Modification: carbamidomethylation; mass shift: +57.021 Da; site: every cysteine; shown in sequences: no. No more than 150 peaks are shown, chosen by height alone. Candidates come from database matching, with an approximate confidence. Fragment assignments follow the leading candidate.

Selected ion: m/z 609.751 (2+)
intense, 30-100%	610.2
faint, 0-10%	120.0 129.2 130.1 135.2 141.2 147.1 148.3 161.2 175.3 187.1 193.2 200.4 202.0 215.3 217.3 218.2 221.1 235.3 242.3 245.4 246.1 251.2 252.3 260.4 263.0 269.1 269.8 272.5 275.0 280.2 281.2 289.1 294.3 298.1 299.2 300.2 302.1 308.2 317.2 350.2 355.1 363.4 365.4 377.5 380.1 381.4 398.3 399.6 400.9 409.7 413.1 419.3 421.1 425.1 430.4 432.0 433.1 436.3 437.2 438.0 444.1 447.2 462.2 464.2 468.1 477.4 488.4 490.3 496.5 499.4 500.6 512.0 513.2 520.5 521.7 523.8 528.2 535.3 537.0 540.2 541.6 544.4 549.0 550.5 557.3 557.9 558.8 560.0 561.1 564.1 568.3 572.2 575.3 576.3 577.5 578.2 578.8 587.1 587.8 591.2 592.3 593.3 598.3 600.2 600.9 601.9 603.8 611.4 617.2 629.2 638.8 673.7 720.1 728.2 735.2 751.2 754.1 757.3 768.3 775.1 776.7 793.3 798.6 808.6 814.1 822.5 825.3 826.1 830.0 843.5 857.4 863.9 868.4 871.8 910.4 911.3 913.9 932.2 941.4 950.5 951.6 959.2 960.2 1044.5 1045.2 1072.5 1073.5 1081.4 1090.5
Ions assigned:
y1 147.1
p-H2O++ 600.9
b8 959.2
y9 1081.4
y2 260.4
y4 462.2
b9 1072.5
b2 269.1
b6 757.3
b3-H2O 380.1
b2-H2O 251.2
y8 950.5
b4 513.2
b8 isotope 960.2
b9 isotope 1073.5
y8 isotope 951.6
Leading candidate: HMEDEDSDLK
Posterior probability: 99%
Modifications: none | Chemical formula: C48H75N13O22S | Calculated mass: 1217.4870 Da | Intensity explained: 13% | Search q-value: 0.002 | From protein: Ceramide kinase (CERK, Q8TCT0) | Position in protein: 464-473 | Precursor neutral mass: 1217.487 Da | Order taken from the database: E3-D4, E5-D6, S7-D8

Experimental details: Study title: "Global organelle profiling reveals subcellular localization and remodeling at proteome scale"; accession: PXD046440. The study covers Homo sapiens and Human coronavirus OC43. Proteins were subjected to digestion with trypsin. The instrument was Orbitrap Fusion Lumos, and the fragmentation method was HCD. Fragment tolerance: 0.5 m/z.